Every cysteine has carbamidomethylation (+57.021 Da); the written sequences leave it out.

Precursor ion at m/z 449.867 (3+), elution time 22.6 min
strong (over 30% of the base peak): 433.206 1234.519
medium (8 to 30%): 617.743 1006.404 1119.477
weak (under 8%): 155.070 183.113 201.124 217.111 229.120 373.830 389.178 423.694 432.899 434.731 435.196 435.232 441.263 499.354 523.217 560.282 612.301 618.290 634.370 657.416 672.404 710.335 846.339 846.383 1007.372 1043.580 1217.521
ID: LDICHWCSTR
Probability: 98%
PTMs: only the fixed ones; Formula: C56H86N18O17S2; Calculated monoisotopic mass: 1346.5860 Da; Bonds covered: 5 of 9; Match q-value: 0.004; Neutral mass: 1346.579 Da
Peak annotations: 201.12 [a2], 229.12 [b2], 373.83 [y8^3], 423.69 [y6^2], 523.22 [y4], 617.74 [y9^2], 846.38 [y6], 1006.40 [y7], 1119.48 [y8], 1217.52 [y9-NH3], 1234.52 [y9]

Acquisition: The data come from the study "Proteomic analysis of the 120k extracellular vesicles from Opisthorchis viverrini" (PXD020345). The specimen is from Opisthorchis viverrini. Sample conditions: material: 120k extracellular vesicles from adult worm excretory/secretory products; medium: RPMI 1640 with 1% glucose; extract: intravesicular cargo proteins (sonication release); fraction: gel slice 1. Digestion protease: trypsin. Measurements were performed with TripleTOF 6600 as the instrument.